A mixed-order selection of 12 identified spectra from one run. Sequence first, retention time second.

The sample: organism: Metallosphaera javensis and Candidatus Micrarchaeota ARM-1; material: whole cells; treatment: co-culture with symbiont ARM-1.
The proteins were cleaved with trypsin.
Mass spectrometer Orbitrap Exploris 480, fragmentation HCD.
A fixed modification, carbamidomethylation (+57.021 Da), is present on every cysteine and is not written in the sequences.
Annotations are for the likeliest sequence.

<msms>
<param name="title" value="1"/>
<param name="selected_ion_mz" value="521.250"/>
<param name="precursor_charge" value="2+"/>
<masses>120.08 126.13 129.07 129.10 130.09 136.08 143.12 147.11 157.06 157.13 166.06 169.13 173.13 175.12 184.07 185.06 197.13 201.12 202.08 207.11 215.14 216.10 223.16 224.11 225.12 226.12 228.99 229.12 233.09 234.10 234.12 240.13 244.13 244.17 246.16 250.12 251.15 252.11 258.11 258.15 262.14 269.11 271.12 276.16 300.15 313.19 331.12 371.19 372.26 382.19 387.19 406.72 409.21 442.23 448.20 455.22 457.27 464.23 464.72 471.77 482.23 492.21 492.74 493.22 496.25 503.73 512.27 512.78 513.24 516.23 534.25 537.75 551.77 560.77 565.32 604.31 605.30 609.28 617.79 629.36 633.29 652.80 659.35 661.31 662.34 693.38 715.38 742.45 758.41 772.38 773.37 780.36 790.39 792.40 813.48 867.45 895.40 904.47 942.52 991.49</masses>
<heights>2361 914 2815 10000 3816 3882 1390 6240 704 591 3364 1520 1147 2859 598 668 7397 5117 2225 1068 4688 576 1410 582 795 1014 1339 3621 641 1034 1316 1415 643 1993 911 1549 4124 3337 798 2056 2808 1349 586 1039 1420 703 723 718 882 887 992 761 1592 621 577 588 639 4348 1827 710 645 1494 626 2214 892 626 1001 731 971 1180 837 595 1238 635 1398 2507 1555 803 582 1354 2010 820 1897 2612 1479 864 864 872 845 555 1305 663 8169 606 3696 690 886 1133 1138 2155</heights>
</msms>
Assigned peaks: 147.11 y_1 +K, 262.14 y_2 +D, 409.21 y_3 +F, 659.35 y_5 +HL, 790.39 y_6 +M, 464.23 y_7++ +H, 492.74 y_8++ +G, 252.11 b_3 +GGH, 633.29 b_6 +MHL, 780.36 b_7 +F, 895.40 b_8 +D, 448.20 b_8++, 129.10 y_1-H2O, 130.09 y_1-NH3, 772.38 y_6-H2O, 773.37 y_6-NH3, 387.19 y_6-NH3++, 455.22 y_7-H2O++, 234.10 b_3-H2O, 224.11 a_3, 605.30 a_6, 382.19 internal MHL, 120.08 Imm-F
ID: GGHMHLFDK - 0.99
tR = 21.6 min

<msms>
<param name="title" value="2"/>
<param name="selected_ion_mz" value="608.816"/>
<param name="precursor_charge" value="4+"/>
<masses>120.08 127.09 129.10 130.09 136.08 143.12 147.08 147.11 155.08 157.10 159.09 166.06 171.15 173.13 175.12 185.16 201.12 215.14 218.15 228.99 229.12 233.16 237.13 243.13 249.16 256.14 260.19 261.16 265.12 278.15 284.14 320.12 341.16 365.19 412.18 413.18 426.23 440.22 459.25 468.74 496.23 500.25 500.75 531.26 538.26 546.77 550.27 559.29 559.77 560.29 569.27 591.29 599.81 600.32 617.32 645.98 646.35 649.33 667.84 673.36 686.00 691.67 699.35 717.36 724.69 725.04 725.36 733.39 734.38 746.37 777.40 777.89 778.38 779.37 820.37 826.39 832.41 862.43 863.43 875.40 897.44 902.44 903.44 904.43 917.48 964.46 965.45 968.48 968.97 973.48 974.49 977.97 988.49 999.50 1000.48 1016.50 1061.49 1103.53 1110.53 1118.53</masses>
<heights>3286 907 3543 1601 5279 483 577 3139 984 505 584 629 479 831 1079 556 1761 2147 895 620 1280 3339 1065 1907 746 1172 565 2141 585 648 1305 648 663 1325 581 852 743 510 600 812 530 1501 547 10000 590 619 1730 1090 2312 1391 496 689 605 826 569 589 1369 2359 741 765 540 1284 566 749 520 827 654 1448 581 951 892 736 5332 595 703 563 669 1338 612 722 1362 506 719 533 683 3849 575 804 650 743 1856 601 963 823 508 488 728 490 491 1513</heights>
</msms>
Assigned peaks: 147.11 y_1 +K, 278.15 y_2 +M, 365.19 y_3 +S, 646.35 y_6 +PAI, 733.39 y_7 +S, 862.43 y_8 +E, 999.50 y_9 +H, 500.25 y_9++, 699.35 y_13++, 777.40 y_15++ +GV, 968.48 y_19++, 645.98 y_19+++, 691.67 y_20+++ +H, 724.69 y_21+++ +V, 261.16 b_2 +LF, 440.22 b_8++, 468.74 b_9++ +G, 546.77 b_11++ +VG, 667.84 b_13++ +IE, 977.97 b_19++, 129.10 y_1-H2O, 130.09 y_1-NH3, 968.97 b_19-H2O++, 233.16 a_2, 120.08 Imm-F
ID: LFVHSTGHGVGIEVHESPAISMK - 0.99
tR = 37.9 min

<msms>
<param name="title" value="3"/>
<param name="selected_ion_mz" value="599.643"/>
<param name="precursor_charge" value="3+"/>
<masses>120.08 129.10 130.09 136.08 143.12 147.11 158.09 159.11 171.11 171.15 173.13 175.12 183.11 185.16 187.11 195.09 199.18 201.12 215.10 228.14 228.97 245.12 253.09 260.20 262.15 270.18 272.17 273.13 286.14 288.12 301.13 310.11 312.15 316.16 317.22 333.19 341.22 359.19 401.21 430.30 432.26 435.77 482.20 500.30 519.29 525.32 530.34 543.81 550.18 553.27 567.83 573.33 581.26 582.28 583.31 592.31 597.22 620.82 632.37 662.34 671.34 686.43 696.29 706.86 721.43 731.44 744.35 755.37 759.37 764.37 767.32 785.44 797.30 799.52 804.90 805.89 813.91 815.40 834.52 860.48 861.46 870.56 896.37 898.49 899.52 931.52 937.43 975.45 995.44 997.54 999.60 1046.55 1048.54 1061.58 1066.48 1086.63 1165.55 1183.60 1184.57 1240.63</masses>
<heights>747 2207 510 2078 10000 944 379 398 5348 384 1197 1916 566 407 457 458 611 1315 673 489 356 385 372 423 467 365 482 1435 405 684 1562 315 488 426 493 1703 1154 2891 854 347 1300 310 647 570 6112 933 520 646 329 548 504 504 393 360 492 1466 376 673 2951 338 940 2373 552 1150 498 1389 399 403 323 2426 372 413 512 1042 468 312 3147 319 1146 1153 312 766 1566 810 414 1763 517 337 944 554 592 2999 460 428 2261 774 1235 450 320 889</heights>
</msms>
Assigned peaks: 175.12 y_1 +R, 262.15 y_2 +S, 333.19 y_3 +A, 432.26 y_4 +V, 519.29 y_5 +S, 632.37 y_6 +I, 731.44 y_7 +V, 860.48 y_8 +E, 931.52 y_9 +A, 1046.55 y_10 +D, 1183.60 y_11 +H, 592.31 y_11++, 1240.63 y_12 +G, 620.82 y_12++, 671.34 y_13++ +T, 706.86 y_14++ +A, 764.37 y_15++ +D, 813.91 y_16++ +V, 171.11 b_2 +AV, 270.18 b_3 +V, 937.43 b_10, 1066.48 b_11 +E, 1165.55 b_12 +V, 158.09 y_1-NH3, 245.12 y_2-NH3, 316.16 y_3-NH3, 662.34 y_13-H2O++, 755.37 y_15-H2O++, 804.90 y_16-H2O++, 143.12 a_2, 159.11 internal SV-CO, 173.13 internal IS-CO, 183.11 internal IS-H2O, 187.11 internal SV, 195.09 internal GH, 201.12 internal IS, 215.10 internal VD, 253.09 internal HD, 286.14 internal VDA, 288.12 internal DAT
ID: AVVDATGHDAEVISVASR - 0.99
tR = 38.6 min

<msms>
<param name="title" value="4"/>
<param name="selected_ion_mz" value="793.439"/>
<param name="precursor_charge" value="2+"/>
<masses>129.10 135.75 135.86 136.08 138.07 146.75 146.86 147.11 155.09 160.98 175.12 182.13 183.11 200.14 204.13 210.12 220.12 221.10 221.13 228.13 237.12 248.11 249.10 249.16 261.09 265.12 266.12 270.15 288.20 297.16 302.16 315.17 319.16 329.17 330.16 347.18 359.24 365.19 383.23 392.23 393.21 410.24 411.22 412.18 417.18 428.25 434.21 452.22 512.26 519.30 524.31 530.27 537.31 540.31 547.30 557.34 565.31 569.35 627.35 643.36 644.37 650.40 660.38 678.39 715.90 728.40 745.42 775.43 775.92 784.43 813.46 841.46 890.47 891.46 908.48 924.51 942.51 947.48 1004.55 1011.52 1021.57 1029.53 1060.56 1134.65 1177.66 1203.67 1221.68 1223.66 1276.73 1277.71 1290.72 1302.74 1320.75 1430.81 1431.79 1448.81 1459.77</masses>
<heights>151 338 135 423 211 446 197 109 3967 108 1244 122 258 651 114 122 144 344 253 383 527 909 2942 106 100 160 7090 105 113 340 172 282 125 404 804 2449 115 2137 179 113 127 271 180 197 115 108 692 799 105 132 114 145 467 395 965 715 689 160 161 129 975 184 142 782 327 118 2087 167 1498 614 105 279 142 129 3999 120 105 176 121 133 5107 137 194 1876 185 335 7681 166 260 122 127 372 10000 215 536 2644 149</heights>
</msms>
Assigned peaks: 175.12 y_1 +R, 288.20 y_2 +I, 359.24 y_3 +A, 557.34 y_5 +PT, 644.37 y_6 +S, 745.42 y_7 +T, 908.48 y_8 +Y, 1021.57 y_9 +L, 1134.65 y_10 +I, 1221.68 y_11 +S, 1320.75 y_12 +V, 1448.81 y_13 +Q, 266.12 b_2 +HQ, 365.19 b_3 +V, 452.22 b_4 +S, 565.31 b_5 +I, 678.39 b_6 +L, 841.46 b_7 +Y, 942.51 b_8 +T, 1029.53 b_9 +S, 540.31 y_5-NH3, 627.35 y_6-NH3, 728.40 y_7-NH3, 890.47 y_8-H2O, 891.46 y_8-NH3, 1004.55 y_9-NH3, 1203.67 y_11-H2O, 1302.74 y_12-H2O, 1431.79 y_13-NH3, 715.90 y_13-H2O++, 248.11 b_2-H2O, 249.10 b_2-NH3, 347.18 b_3-H2O, 434.21 b_4-H2O, 547.30 b_5-H2O, 660.38 b_6-H2O, 1011.52 b_9-H2O, 537.31 a_5, 650.40 a_6, 813.46 a_7, 784.43 parent-H2O++, 200.14 internal QV-CO, 228.13 internal QV, 237.12 internal YT-CO, 265.12 internal YT, 270.15 internal PTA, 297.16 internal QVS-H2O, 315.17 internal QVS, 383.23 internal PTAI, 428.25 internal QVSI, 136.08 Imm-Y
ID: HQVSILYTSPTAIR - 0.99
tR = 39.8 min

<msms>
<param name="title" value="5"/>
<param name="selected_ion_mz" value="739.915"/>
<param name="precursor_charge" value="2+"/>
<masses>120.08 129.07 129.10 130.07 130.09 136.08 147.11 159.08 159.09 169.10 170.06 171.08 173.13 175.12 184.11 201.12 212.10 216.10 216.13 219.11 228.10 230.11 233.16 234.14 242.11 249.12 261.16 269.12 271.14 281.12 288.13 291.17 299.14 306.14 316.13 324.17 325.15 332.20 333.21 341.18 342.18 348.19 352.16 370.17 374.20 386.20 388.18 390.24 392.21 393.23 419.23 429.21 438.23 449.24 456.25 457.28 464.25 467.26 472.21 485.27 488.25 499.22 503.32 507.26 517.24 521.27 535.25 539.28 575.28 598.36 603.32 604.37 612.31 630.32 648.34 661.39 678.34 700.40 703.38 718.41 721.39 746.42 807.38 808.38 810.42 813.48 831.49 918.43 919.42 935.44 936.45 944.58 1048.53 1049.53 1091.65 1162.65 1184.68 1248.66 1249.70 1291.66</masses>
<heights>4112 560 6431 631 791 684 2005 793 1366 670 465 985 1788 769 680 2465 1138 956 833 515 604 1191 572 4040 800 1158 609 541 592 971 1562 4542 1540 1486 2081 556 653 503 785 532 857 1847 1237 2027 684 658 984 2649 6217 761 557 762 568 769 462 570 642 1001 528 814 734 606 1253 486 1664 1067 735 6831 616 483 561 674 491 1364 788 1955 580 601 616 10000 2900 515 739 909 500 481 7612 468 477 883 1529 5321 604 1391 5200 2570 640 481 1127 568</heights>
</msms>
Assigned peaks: 147.11 y_1 +K, 234.14 y_2 +S, 333.21 y_3 +V, 390.24 y_4 +G, 604.37 y_6 +TL, 661.39 y_7 +G, 718.41 y_8 +G, 831.49 y_9 +I, 944.58 y_10 +L, 1091.65 y_11 +F, 1249.70 y_13 +SA, 129.07 b_2 +AG, 230.11 b_3 +T, 388.18 b_5 +SA, 535.25 b_6 +F, 648.34 b_7 +L, 129.10 y_1-H2O, 130.09 y_1-NH3, 216.13 y_2-H2O, 700.40 y_8-H2O, 813.48 y_9-H2O, 212.10 b_3-H2O, 299.14 b_4-H2O, 370.17 b_5-H2O, 517.24 b_6-H2O, 630.32 b_7-H2O, 507.26 a_6, 159.08 internal GT, 219.11 internal AF, 233.16 internal FL-CO, 261.16 internal FL, 288.13 internal SAF-H2O, 306.14 internal SAF, 120.08 Imm-F
ID: AGTSAFLIGGTLGVSK - 0.99
tR = 57.8 min

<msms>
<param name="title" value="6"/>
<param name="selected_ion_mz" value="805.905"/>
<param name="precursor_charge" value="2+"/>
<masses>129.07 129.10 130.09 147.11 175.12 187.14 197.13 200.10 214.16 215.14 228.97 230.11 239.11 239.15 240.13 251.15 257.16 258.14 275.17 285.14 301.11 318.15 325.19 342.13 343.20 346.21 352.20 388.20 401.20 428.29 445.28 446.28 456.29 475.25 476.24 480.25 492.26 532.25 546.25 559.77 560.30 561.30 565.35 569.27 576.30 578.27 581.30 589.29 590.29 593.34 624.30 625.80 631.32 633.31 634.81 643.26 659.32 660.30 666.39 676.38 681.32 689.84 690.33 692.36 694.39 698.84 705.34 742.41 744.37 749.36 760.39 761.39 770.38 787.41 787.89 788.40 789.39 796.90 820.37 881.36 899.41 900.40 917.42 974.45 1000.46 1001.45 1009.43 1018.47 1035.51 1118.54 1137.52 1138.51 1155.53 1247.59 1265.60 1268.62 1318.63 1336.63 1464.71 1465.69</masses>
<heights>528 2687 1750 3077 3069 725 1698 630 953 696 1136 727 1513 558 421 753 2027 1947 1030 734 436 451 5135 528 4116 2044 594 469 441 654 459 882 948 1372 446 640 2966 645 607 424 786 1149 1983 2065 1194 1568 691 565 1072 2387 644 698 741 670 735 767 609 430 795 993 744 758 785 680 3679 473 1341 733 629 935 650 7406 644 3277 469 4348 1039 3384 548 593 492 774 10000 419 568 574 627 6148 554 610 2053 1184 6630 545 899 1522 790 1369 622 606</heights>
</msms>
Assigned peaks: 147.11 y_1 +K, 275.17 y_2 +Q, 346.21 y_3 +A, 475.25 y_4 +E, 576.30 y_5 +T, 705.34 y_6 +E, 820.37 y_7 +D, 917.42 y_8 +P, 1018.47 y_9 +T, 1155.53 y_10 +H, 578.27 y_10++, 1268.62 y_11 +I, 634.81 y_11++, 698.84 y_12++ +Q, 749.36 y_13++ +T, 215.14 b_2 +LT, 343.20 b_3 +Q, 593.34 b_5 +IH, 694.39 b_6 +T, 1035.51 b_9 +PDE, 1265.60 b_11 +TE, 633.31 b_11++, 1336.63 b_12 +A, 129.10 y_1-H2O, 130.09 y_1-NH3, 257.16 y_2-H2O, 258.14 y_2-NH3, 899.41 y_8-H2O, 900.40 y_8-NH3, 1000.46 y_9-H2O, 1001.45 y_9-NH3, 1137.52 y_10-H2O, 1138.51 y_10-NH3, 569.27 y_10-H2O++, 625.80 y_11-H2O++, 689.84 y_12-H2O++, 690.33 y_12-NH3++, 197.13 b_2-H2O, 325.19 b_3-H2O, 676.38 b_6-H2O, 1118.54 b_10-H2O, 559.77 b_10-H2O++, 1247.59 b_11-H2O, 624.30 b_11-H2O++, 1318.63 b_12-H2O, 187.14 a_2, 565.35 a_5, 666.39 a_6, 796.90 parent-H2O++, 200.10 internal AQ, 230.11 internal TQ, 239.11 internal HT, 251.15 internal IH, 342.13 internal PDE, 352.20 internal IHT, 480.25 internal TQIH, 643.26 internal PDETEA
ID: LTQIHTPDETEAQK - 0.99
tR = 23.9 min

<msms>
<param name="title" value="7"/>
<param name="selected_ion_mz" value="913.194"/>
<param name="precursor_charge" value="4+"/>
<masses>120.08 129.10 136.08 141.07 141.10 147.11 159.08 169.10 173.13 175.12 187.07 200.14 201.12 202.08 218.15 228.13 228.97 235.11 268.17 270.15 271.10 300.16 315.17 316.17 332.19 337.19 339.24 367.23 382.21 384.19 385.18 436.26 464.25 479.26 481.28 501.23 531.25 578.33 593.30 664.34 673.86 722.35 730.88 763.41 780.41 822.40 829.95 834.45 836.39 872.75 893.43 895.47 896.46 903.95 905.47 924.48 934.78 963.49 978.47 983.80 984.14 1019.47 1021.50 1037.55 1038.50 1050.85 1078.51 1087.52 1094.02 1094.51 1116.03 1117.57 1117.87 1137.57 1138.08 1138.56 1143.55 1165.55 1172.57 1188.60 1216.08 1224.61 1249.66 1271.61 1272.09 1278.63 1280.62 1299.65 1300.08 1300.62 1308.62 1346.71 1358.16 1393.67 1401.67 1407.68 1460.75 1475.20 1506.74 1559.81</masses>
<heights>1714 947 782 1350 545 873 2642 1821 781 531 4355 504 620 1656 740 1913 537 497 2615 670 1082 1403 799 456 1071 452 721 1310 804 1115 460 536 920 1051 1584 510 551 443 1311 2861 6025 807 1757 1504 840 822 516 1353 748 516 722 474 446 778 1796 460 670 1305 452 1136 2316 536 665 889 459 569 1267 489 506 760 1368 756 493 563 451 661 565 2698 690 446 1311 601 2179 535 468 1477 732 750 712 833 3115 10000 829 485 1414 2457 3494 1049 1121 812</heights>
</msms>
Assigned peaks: 147.11 y_1 +K, 218.15 y_2 +A, 332.19 y_3 +N, 479.26 y_4 +F, 593.30 y_5 +N, 664.34 y_6 +A, 763.41 y_7 +V, 382.21 y_7++, 834.45 y_8 +A, 963.49 y_9 +E, 1078.51 y_10 +D, 1165.55 y_11 +S, 1278.63 y_12 +L, 1407.68 y_13 +E, 1506.74 y_14 +V, 822.40 y_15++ +H, 1087.52 y_19++, 1116.03 y_20++ +G, 1172.57 y_21++ +L, 1216.08 y_22++ +S, 1308.62 y_24++ +GQ, 872.75 y_24+++, 1358.16 y_25++ +V, 1401.67 y_26++ +S, 934.78 y_26+++, 1475.20 y_27++ +F, 983.80 y_27+++, 1021.50 y_28+++ +I, 187.07 b_2 +GE, 300.16 b_3 +I, 501.23 b_5 +NS, 129.10 y_1-H2O, 200.14 y_2-H2O, 201.12 y_2-NH3, 315.17 y_3-NH3, 531.25 y_10-NH3++, 159.08 a_2, 202.08 internal NS, 228.13 internal IN, 235.11 internal FS, 120.08 Imm-F, 136.08 Imm-Y, 984.14 y_27+++ isotope
ID: GEINSSIFSVGQSLGHTEYHVELSDEAVANFNAK - 0.99
tR = 65.4 min

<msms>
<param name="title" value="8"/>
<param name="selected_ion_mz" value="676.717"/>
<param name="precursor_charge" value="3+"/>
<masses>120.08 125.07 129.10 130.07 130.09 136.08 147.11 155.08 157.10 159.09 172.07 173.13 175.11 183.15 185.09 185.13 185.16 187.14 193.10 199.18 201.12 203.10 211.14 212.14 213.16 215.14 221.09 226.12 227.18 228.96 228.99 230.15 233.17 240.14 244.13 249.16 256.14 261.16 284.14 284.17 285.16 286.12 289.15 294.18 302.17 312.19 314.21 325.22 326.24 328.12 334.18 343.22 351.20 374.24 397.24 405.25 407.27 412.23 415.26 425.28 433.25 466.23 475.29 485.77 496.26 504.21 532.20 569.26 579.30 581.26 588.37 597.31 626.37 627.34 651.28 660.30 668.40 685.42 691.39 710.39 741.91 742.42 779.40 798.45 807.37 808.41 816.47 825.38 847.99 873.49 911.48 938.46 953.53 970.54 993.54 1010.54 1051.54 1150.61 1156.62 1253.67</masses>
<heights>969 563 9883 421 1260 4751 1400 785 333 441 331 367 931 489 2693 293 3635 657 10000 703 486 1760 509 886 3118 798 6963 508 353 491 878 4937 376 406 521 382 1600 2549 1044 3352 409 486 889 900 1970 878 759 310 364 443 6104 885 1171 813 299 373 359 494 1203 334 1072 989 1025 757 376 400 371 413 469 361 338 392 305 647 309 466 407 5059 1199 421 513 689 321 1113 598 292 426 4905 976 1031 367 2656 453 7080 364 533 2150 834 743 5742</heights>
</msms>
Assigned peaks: 147.11 y_1 +K, 261.16 y_2 +N, 374.24 y_3 +I, 475.29 y_4 +T, 588.37 y_5 +L, 685.42 y_6 +P, 343.22 y_6++, 816.47 y_7 +M, 873.49 y_8 +G, 970.54 y_9 +P, 485.77 y_9++, 1156.62 y_10 +W, 1253.67 y_11 +P, 627.34 y_11++, 691.39 y_12++ +K, 741.91 y_13++ +T, 798.45 y_14++ +I, 847.99 y_15++ +V, 221.09 b_2 +GY, 334.18 b_3 +L, 433.25 b_4 +V, 129.10 y_1-H2O, 130.09 y_1-NH3, 244.13 y_2-NH3, 668.40 y_6-NH3, 193.10 a_2, 405.25 a_4, 155.08 internal PG, 183.15 internal PL-CO, 185.16 internal LV-CO, 187.14 internal IT-CO, 211.14 internal PL, 212.14 internal TK-H2O, 213.16 internal LV, 215.14 internal IT, 230.15 internal TK, 294.18 internal PLT-H2O, 312.19 internal PLT, 314.21 internal VIT, 326.24 internal LVI, 412.23 internal KPW, 425.28 internal PLTI, 496.26 internal PGMPL, 569.26 internal PWPGM, 136.08 Imm-Y, 159.09 Imm-W
ID: GYLVITKPWPGMPLTINK - 0.99
tR = 63.7 min

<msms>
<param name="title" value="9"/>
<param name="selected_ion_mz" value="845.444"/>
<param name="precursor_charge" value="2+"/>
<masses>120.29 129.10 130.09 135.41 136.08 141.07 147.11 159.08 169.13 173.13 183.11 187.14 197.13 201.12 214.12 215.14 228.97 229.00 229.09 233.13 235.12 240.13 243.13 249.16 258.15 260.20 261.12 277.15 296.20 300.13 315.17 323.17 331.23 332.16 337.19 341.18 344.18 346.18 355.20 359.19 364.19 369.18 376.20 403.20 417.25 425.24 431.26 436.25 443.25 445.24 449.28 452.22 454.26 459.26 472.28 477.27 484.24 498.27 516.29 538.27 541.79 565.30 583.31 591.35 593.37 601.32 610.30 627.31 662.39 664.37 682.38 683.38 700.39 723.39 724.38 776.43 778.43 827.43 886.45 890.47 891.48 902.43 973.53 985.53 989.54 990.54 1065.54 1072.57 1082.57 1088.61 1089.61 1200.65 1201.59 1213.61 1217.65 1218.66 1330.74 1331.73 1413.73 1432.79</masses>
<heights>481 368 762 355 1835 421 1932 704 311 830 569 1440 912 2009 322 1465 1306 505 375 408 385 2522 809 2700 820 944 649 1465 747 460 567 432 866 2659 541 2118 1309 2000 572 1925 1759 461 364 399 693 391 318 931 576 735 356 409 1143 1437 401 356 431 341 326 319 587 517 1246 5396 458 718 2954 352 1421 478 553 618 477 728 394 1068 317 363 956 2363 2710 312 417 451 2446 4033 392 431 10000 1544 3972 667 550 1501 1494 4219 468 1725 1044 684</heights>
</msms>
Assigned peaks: 376.20 y_4, 610.30 y_6 +PH, 723.39 y_7 +L, 886.45 y_8 +Y, 985.53 y_9 +V, 1082.57 y_10 +P, 541.79 y_10++, 1213.61 y_11 +M, 1413.73 y_13 +SL, 277.15 b_2 +YI, 364.19 b_3 +S, 477.27 b_4 +L, 1065.54 y_10-NH3, 346.18 b_3-H2O, 459.26 b_4-H2O, 249.16 a_2, 449.28 a_4, 332.16 internal SLM, 445.24 internal ISLM, 136.08 Imm-Y
ID: YISLMPVYLPHSGGR - 0.99
tR = 55.5 min

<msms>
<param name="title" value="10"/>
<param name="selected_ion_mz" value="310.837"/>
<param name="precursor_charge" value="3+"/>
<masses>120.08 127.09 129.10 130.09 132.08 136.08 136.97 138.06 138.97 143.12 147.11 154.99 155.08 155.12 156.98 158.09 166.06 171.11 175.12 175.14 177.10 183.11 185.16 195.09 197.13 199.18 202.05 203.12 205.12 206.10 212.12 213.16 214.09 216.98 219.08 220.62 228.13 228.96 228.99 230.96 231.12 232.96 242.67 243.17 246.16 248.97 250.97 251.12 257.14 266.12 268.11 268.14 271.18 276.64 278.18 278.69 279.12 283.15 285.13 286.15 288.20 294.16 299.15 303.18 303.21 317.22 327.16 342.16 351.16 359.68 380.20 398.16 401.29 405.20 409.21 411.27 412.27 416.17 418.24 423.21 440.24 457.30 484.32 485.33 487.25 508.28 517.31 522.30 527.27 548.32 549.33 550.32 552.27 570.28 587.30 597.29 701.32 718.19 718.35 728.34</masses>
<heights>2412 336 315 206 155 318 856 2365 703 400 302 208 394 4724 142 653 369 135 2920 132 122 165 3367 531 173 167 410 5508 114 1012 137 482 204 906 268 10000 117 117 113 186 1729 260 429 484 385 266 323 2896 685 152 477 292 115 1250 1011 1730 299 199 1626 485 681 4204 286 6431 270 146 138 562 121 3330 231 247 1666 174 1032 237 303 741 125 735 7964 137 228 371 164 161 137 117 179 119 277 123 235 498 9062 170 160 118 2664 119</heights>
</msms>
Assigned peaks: 175.12 y_1 +R, 246.16 y_2 +A, 303.18 y_3 +G, 440.24 y_4 +H, 220.62 y_4++, 587.30 y_5 +F, 294.16 y_5++, 718.35 y_6 +M, 359.68 y_6++, 409.21 y_7++ +V, 213.16 b_2 +IV, 158.09 y_1-NH3, 286.15 y_3-NH3, 423.21 y_4-NH3, 570.28 y_5-NH3, 701.32 y_6-NH3, 351.16 y_6-NH3++, 185.16 a_2, 195.09 internal HG, 203.12 internal VM-CO, 231.12 internal VM, 251.12 internal MF-CO, 257.14 internal FH-CO, 266.12 internal HGA, 279.12 internal MF, 285.13 internal FH, 342.16 internal FHG, 416.17 internal MFH, 120.08 Imm-F
ID: IVMFHGAR - 0.99
tR = 24.3 min

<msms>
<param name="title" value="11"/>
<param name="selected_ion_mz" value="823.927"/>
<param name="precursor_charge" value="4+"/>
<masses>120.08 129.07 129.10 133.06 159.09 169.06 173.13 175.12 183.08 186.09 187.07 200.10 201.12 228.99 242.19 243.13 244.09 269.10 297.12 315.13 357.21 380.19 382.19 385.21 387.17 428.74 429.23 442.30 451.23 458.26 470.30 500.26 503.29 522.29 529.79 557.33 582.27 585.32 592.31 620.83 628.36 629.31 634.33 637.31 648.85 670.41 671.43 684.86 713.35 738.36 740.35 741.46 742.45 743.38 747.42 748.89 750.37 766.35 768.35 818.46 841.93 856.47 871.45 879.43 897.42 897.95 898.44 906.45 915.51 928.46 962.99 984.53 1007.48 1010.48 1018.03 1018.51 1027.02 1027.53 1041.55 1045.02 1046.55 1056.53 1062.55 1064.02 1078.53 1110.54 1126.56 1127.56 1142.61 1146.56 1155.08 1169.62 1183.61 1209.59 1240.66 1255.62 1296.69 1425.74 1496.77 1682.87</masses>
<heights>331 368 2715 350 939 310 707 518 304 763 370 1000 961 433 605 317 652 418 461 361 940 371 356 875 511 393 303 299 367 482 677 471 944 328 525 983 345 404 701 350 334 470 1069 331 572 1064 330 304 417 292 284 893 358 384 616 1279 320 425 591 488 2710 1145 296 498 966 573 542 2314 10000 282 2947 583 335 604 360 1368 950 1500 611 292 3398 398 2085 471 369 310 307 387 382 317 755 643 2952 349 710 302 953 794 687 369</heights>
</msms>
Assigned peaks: 175.12 y_1 +R, 503.29 y_4 +SIQ, 634.33 y_5 +M, 747.42 y_6 +L, 818.46 y_7 +A, 915.51 y_8 +P, 458.26 y_8++, 1046.55 y_9 +M, 1183.61 y_10 +H, 592.31 y_10++, 1296.69 y_11 +L, 648.85 y_11++, 1425.74 y_12 +E, 1496.77 y_13 +A, 748.89 y_13++, 841.93 y_14++ +W, 906.45 y_15++ +E, 962.99 y_16++ +L, 1027.02 y_17++ +Q, 1062.55 y_18++ +A, 1126.56 y_19++ +Q, 1155.08 y_20++ +G, 242.19 b_2 +IK, 357.21 b_3 +D, 470.30 b_4 +I, 557.33 b_5 +S, 670.41 b_6 +L, 741.46 b_7 +A, 856.47 b_8 +D, 428.74 b_8++, 984.53 b_9 +Q, 1041.55 b_10 +G, 1169.62 b_11 +Q, 1240.66 b_12 +A, 620.83 b_12++, 684.86 b_13++ +Q, 897.95 y_15-NH3++, 1018.51 y_17-NH3++, 1146.56 y_20-NH3++, 442.30 a_4, 173.13 internal IS-CO, 186.09 internal QG, 187.07 internal AD, 200.10 internal QA, 201.12 internal IS, 243.13 internal LE, 244.09 internal DQ, 269.10 internal HM, 315.13 internal ADQ, 380.19 internal ELH, 382.19 internal LHM, 387.17 internal EWA, 451.23 internal AELH, 159.09 Imm-W, 1027.53 y_17++ isotope
ID: IKDISLADQGQAQLEWAELHMPALMSIQR - 0.99
tR = 73.7 min

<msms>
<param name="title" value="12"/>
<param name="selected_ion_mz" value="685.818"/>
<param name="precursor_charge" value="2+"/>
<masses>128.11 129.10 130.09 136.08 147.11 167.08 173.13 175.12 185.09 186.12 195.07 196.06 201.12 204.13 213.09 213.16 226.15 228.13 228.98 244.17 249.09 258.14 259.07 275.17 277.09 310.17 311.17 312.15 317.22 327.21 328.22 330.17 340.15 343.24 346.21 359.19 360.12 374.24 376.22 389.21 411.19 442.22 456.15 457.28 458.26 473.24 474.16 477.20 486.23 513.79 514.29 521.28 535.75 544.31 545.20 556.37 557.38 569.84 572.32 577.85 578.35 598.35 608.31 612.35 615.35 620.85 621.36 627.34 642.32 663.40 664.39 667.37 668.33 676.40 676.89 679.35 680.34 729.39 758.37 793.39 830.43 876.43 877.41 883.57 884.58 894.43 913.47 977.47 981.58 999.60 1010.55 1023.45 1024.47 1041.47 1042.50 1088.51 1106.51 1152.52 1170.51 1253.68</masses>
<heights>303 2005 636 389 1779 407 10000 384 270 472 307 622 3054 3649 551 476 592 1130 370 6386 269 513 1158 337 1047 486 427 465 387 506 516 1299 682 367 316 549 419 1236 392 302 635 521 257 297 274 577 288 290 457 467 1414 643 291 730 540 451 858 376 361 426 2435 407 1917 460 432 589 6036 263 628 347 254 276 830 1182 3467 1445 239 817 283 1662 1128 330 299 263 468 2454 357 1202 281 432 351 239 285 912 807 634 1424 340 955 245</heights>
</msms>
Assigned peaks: 147.11 y_1 +K, 204.13 y_2 +G, 317.22 y_3 +I, 374.24 y_4 +G, 521.28 y_5 +M(+15.99), 608.31 y_6 +S, 679.35 y_7 +A, 793.39 y_8 +N, 894.43 y_9 +T, 1041.47 y_10 +M(+15.99), 1170.51 y_11 +E, 201.12 b_2 +SI, 330.17 b_3 +E, 477.20 b_4 +M(+15.99), 129.10 y_1-H2O, 130.09 y_1-NH3, 186.12 y_2-H2O, 457.28 y_5-CH4SO, 544.31 y_6-CH4SO, 615.35 y_7-CH4SO, 729.39 y_8-CH4SO, 830.43 y_9-CH4SO, 876.43 y_9-H2O, 877.41 y_9-NH3, 977.47 y_10-CH4SO, 1023.45 y_10-H2O, 1106.51 y_11-CH4SO, 312.15 b_3-H2O, 173.13 a_2, 228.13 internal GIG
ID: SIEM(+15.99)TNASM(+15.99)GIGK - 0.99
tR = 23.1 min